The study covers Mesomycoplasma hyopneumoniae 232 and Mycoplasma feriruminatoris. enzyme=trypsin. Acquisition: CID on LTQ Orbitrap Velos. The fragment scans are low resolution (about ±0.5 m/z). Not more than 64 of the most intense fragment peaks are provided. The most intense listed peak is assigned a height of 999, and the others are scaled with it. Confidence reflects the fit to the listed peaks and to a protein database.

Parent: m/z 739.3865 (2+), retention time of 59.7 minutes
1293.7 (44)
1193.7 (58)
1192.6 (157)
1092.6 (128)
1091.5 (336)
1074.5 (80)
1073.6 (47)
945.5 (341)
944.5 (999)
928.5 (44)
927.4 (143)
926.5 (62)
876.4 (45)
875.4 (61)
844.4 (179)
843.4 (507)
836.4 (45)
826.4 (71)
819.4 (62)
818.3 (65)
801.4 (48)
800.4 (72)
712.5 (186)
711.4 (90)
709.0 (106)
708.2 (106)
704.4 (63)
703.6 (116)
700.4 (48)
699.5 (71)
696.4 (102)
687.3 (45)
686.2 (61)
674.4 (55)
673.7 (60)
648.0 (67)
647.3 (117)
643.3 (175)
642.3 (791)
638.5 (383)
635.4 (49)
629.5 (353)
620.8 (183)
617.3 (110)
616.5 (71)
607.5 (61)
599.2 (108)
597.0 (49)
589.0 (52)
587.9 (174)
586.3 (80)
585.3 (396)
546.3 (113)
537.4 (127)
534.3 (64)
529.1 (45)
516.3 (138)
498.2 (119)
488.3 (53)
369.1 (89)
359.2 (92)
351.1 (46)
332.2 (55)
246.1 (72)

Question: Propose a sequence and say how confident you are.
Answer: LATTFTNSGPELAR (confidence 99%)

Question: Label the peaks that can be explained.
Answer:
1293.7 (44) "y12"
1193.7 (58) "y11 M+1"
1192.6 (157) "y11"
1092.6 (128) "y10 M+1"
1091.5 (336) "y10"
1074.5 (80) "y10-NH3"
1073.6 (47) "y10-H2O"
945.5 (341) "y9 M+1"
944.5 (999) "y9"
928.5 (44) "y9-NH3 M+1"
927.4 (143) "y9-NH3"
926.5 (62) "y9-H2O"
876.4 (45) "?"
875.4 (61) "b9-H2O"
844.4 (179) "y8 M+1"
843.4 (507) "y8"
836.4 (45) "b8"
826.4 (71) "y8-NH3"
819.4 (62) "?"
818.3 (65) "b8-H2O"
801.4 (48) "?"
800.4 (72) "?"
712.5 (186) "?"
711.4 (90) "y7-H2O"
709.0 (106) "?"
708.2 (106) "?"
704.4 (63) "?"
703.6 (116) "?"
700.4 (48) "?"
699.5 (71) "?"
696.4 (102) "?"
687.3 (45) "?"
686.2 (61) "?"
674.4 (55) "?"
673.7 (60) "?"
648.0 (67) "?"
647.3 (117) "y12++"
643.3 (175) "y6 M+1"
642.3 (791) "y6"
638.5 (383) "y12-H2O++"
635.4 (49) "b6"
629.5 (353) "?"
620.8 (183) "?"
617.3 (110) "b6-H2O"
616.5 (71) "?"
607.5 (61) "?"
599.2 (108) "?"
597.0 (49) "?"
589.0 (52) "?"
587.9 (174) "y11-H2O++"
586.3 (80) "y5 M+1"
585.3 (396) "y5"
546.3 (113) "y10++"
537.4 (127) "y10-H2O++"
534.3 (64) "b5"
529.1 (45) "?"
516.3 (138) "b5-H2O"
498.2 (119) "?"
488.3 (53) "y4"
369.1 (89) "b4-H2O"
359.2 (92) "y3"
351.1 (46) "?"
332.2 (55) "?"
246.1 (72) "y2"